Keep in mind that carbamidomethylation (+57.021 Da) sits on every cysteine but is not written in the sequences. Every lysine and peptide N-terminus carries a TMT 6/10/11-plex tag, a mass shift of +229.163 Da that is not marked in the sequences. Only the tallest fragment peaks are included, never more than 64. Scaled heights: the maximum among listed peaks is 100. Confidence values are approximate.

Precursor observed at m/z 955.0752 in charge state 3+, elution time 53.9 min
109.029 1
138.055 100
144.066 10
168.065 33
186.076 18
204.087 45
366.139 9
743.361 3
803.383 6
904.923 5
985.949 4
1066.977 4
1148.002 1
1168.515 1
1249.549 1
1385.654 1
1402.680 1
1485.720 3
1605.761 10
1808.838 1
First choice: unknown

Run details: Organism: Bos taurus. Sample details: material: serum. Proteolytic enzyme: trypsin. Analysis was carried out on Q Exactive.